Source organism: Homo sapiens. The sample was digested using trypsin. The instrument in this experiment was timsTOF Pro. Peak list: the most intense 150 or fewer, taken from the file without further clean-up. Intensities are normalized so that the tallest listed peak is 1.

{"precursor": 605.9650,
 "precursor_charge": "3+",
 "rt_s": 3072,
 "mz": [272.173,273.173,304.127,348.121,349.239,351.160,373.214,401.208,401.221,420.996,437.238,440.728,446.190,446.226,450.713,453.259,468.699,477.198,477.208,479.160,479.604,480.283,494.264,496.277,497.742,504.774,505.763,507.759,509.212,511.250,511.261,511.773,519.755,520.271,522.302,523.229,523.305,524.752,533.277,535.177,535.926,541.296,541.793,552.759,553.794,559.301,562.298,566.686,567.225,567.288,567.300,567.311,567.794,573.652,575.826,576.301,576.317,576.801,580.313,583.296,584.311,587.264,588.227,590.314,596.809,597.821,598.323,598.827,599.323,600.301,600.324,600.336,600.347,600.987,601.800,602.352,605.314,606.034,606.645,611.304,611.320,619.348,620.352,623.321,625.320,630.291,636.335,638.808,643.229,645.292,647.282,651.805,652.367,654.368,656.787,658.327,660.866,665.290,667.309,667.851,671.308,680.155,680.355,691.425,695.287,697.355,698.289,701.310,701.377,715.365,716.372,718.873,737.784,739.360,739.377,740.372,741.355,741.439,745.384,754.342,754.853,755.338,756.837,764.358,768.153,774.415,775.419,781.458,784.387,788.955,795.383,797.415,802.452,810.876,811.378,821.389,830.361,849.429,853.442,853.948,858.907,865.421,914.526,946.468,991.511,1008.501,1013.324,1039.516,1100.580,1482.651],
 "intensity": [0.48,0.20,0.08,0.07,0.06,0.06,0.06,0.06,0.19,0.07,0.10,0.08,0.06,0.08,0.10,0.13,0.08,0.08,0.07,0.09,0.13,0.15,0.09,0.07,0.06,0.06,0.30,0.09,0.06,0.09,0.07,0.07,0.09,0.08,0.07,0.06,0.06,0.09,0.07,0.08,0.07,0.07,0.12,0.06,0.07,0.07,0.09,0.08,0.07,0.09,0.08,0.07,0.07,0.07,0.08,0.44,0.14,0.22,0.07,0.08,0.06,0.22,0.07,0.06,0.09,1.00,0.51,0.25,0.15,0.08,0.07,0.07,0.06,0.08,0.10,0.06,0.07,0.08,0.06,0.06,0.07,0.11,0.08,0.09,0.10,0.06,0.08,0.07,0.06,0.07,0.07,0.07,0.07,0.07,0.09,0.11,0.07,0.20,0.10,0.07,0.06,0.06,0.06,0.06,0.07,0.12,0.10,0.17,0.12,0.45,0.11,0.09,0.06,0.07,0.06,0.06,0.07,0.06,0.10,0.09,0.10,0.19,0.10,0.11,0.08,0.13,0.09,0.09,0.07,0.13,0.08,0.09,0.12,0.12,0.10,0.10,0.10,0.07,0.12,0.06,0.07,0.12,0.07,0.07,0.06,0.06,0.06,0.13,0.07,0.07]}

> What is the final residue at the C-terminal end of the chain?
Arginine, R.

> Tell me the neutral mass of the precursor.
Using (m/z − 1.00728) × 3, the mass is 1814.873 Da.

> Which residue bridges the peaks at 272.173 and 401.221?
Delta = 129.048; match: glutamate (E) (residue mass 129.043).

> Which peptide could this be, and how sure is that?
KLDDDKPPEIC(triox)LEPR
ID confidence: strong

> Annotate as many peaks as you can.
mz,ion
272.173,y2
401.221,y3
665.290,y5
587.264,b5
715.365,b6
519.755,b9²⁺
576.301,b10²⁺
651.805,b11²⁺
821.389,b14²⁺
647.282,y5-H2O
697.355,b6-H2O
795.383,b7-NH3
446.226,b8-H2O²⁺
511.250,b9-NH3²⁺
567.300,b10-H2O²⁺
764.358,b13-NH3²⁺
600.301,p-NH3³⁺
437.238,int PPEI
576.801,b10²⁺ 13C
716.372,b6 13C